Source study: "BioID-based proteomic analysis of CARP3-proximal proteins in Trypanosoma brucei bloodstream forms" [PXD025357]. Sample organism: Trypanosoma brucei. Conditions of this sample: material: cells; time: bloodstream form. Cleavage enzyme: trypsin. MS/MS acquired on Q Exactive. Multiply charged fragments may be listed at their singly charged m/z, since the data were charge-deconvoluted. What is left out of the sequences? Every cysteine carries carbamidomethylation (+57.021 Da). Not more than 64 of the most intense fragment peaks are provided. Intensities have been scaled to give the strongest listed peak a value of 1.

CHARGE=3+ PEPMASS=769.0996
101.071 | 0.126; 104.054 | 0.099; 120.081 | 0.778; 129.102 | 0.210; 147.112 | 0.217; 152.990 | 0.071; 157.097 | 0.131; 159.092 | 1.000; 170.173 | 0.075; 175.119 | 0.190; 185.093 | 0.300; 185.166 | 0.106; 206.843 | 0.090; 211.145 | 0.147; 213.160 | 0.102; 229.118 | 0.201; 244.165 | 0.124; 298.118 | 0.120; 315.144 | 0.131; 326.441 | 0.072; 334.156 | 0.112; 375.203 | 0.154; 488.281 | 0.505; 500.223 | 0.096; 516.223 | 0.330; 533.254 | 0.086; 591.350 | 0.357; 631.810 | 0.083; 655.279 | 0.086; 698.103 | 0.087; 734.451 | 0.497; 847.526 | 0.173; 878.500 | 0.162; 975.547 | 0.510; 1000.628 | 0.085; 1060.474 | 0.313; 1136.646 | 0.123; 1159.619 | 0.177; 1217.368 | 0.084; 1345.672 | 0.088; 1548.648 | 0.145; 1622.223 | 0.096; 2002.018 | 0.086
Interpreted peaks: 147.112 -> y1 +K, 591.350 -> y5, 878.500 -> y8 +SSL, 975.547 -> y9 +P, 488.281 -> y9 2+, 1159.619 -> y11 +PS, 213.160 -> b2 +VL, 129.102 -> y1-H2O, 185.166 -> a2, 375.203 -> internal LFN, 120.081 -> F immonium
Putative peptide: VLFNFLILDAPSPSSLPAYLK - good, 90%
Modifications: none; Precursor mass error: +0.0 ppm; Source protein: Protein tyrosine phosphatase PRL-1 (Tb08.11J15.1190, Q57YH9); Taxon: Trypanosoma brucei; Neutral mass: 2304.277 Da